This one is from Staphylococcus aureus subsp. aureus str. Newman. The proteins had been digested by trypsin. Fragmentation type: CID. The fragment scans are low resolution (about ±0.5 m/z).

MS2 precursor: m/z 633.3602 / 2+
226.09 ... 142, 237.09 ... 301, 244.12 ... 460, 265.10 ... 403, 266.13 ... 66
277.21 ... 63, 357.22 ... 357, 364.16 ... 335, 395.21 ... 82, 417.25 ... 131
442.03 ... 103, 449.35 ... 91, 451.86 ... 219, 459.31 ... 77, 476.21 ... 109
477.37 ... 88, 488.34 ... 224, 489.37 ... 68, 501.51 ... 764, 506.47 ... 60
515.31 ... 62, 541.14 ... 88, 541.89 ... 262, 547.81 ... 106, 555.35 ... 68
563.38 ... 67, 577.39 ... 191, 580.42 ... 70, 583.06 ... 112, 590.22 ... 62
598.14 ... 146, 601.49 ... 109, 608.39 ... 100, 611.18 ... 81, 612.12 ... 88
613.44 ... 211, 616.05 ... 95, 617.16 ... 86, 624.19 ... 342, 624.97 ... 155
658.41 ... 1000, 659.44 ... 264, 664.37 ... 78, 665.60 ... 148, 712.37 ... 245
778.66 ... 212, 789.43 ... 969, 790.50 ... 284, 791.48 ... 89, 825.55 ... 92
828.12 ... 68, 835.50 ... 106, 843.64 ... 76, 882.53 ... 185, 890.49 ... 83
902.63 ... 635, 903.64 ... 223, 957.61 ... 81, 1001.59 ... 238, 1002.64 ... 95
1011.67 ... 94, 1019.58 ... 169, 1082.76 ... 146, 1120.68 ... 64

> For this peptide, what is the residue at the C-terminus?
R = arginine.

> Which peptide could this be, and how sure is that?
TYVIMGIANKR, 90%

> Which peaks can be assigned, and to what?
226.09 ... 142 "?", 237.09 ... 301 "a2", 244.12 ... 460 "?", 265.10 ... 403 "b2", 266.13 ... 66 "?"
277.21 ... 63 "?", 357.22 ... 357 "?", 364.16 ... 335 "b3", 395.21 ... 82 "y7++", 417.25 ... 131 "y3"
442.03 ... 103 "?", 449.35 ... 91 "a4", 451.86 ... 219 "y8++", 459.31 ... 77 "b4-H2O", 476.21 ... 109 "?"
477.37 ... 88 "?", 488.34 ... 224 "y4", 489.37 ... 68 "y4 13C", 501.51 ... 764 "y9++", 506.47 ... 60 "?"
515.31 ... 62 "?", 541.14 ... 88 "?", 541.89 ... 262 "?", 547.81 ... 106 "?", 555.35 ... 68 "?"
563.38 ... 67 "?", 577.39 ... 191 "?", 580.42 ... 70 "a5", 583.06 ... 112 "y10++", 590.22 ... 62 "b5-H2O"
598.14 ... 146 "?", 601.49 ... 109 "y5", 608.39 ... 100 "b5", 611.18 ... 81 "?", 612.12 ... 88 "?"
613.44 ... 211 "?", 616.05 ... 95 "?", 617.16 ... 86 "?", 624.19 ... 342 "precursor-H2O++", 624.97 ... 155 "?"
658.41 ... 1000 "y6", 659.44 ... 264 "y6 13C", 664.37 ... 78 "?", 665.60 ... 148 "?", 712.37 ... 245 "?"
778.66 ... 212 "?", 789.43 ... 969 "y7", 790.50 ... 284 "y7 13C", 791.48 ... 89 "?", 825.55 ... 92 "?"
828.12 ... 68 "?", 835.50 ... 106 "?", 843.64 ... 76 "?", 882.53 ... 185 "?", 890.49 ... 83 "?"
902.63 ... 635 "y8", 903.64 ... 223 "y8 13C", 957.61 ... 81 "?", 1001.59 ... 238 "y9", 1002.64 ... 95 "y9 13C"
1011.67 ... 94 "?", 1019.58 ... 169 "?", 1082.76 ... 146 "?", 1120.68 ... 64 "?"

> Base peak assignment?
The ion observed at m/z 658.41 is y6. It represents the last 6 residues (GIANKR), charge 1+.

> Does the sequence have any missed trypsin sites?
1, on the C-terminal side of K10.

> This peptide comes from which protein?
Enoyl-[acyl-carrier-protein] reductase [NADPH] (NWMN_0881, A0A0H3K7V7), residues 8 to 18.